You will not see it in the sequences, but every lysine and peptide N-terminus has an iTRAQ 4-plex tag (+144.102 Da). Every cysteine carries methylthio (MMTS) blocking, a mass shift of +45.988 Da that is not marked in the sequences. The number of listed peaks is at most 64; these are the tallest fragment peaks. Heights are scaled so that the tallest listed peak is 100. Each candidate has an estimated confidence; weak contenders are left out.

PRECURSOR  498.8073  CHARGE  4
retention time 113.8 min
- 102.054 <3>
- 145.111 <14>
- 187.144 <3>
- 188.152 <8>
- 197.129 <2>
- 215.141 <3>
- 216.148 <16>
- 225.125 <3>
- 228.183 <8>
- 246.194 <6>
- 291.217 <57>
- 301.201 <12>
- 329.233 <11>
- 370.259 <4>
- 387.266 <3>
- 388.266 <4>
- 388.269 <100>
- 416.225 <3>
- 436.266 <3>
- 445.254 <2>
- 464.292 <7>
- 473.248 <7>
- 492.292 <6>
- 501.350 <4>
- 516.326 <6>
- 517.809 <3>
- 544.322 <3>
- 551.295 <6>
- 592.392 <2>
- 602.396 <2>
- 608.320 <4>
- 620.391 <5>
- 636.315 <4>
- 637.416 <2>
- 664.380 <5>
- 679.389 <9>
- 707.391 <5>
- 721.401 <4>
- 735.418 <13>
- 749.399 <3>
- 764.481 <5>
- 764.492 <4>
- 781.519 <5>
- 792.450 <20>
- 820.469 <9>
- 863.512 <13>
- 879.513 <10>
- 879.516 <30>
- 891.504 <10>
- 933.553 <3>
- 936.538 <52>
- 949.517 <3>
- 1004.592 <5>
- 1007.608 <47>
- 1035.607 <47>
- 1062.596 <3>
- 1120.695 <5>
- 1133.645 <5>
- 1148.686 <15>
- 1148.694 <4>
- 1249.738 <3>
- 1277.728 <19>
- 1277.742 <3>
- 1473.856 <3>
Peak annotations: 291.217 [y1] | 388.269 [y2] | 501.350 [y3] | 602.396 [y4] | 216.148 [b1] | 329.233 [b2] | 492.292 [b3] | 764.492 [b4] | 879.516 [b5] | 936.538 [b6] | 1035.607 [b7] | 1148.694 [b8] | 1277.728 [b9] | 370.259 [y2-H2O] | 1473.856 [b11-H2O] | 188.152 [a1] | 464.292 [a3] | 1007.608 [a7] | 1120.695 [a8] | 1249.738 [a9] | 187.144 [int. LT-CO] | 197.129 [int. LT-H2O] | 215.141 [int. LT] | 436.266 [int. YK] | 445.254 [int. KDG] | 544.322 [int. KDGV] | 551.295 [int. YKD] | 608.320 [int. YKDG] | 664.380 [int. IYKD] | 102.054 [imm E] | 145.111 [cleaved tag]
Peptide call: AIYKDGVLELTLPK
Confidence: 99%
Alternative assignments: none found
Mods: only the fixed ones | Share of listed intensity explained: 69% | Bonds covered: 13 of 13 | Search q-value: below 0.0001 | Protein match: Hsp20/alpha crystallin family protein (DN052_07935, A0A2W1KFQ7) | Location: 123-136 | Measured neutral mass: 1991.200 Da | Order taken from the database: none

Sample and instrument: Source species: Acidithiobacillus ferrooxidans ATCC 53993. Conditions of this sample: strain: ATCC 53993; material: cells; itraq mix: control (114), adapted to 100 mM CdSO4 (115), 60 min shock in 75 mM CdSO4 (116). Protease for the digest: trypsin. Which instrument? TripleTOF 5600.